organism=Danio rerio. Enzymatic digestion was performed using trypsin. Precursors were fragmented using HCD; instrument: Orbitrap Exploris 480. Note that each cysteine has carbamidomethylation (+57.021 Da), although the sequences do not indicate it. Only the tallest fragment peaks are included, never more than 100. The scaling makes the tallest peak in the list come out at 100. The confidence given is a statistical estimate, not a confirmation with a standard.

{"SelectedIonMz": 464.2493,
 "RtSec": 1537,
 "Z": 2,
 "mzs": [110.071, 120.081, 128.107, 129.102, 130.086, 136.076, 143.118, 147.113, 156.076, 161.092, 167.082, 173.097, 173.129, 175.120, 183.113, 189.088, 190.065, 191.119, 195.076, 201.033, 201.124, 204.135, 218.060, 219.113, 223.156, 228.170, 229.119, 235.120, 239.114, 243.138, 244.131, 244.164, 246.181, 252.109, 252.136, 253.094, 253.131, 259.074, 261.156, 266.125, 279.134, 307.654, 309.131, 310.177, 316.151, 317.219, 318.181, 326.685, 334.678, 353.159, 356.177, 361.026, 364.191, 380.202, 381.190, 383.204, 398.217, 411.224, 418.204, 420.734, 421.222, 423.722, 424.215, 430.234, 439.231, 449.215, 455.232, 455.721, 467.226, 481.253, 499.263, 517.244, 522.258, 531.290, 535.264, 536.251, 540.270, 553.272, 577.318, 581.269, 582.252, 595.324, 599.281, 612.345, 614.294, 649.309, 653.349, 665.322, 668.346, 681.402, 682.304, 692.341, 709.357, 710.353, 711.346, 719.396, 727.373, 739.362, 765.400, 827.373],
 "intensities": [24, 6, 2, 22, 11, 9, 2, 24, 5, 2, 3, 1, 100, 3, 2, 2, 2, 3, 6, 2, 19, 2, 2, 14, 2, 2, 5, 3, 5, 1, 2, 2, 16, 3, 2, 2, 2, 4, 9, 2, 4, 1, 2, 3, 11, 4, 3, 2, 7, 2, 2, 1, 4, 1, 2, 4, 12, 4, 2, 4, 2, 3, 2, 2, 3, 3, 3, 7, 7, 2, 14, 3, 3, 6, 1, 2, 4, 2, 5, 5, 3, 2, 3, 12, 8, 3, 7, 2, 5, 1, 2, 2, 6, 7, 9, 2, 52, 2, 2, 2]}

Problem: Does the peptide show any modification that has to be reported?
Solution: No, nothing to report.

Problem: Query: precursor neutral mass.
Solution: 926.484 Da, i.e. (m/z − 1.00728) × 2.

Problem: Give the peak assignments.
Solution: 147.113 -> y(1); 261.156 -> y(2); 398.217 -> y(3); 499.263 -> y(4); 612.345 -> y(5); 727.373 -> y(6); 364.191 -> y(6)(2+); 420.734 -> y(7)(2+); 201.124 -> b(2); 316.151 -> b(3); 129.102 -> y(1)-H2O; 130.086 -> y(1)-NH3; 244.131 -> y(2)-NH3; 380.202 -> y(3)-H2O; 381.190 -> y(3)-NH3; 481.253 -> y(4)-H2O; 595.324 -> y(5)-NH3; 709.357 -> y(6)-H2O; 710.353 -> y(6)-NH3; 183.113 -> b(2)-H2O; 411.224 -> b(4)-H2O; 173.129 -> a(2); 229.119 -> internal-LD; 239.114 -> internal-TH; 252.109 -> internal-HN; 353.159 -> internal-THN; 467.226 -> internal-DLTH; 110.071 -> immonium H

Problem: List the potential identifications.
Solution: SLDLTHNK
Chance of being right: 99%
Competing matches: none close

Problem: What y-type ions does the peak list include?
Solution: y1, y2, y3, y4, y5, y6 and y7.

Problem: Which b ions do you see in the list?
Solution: b2 and b3.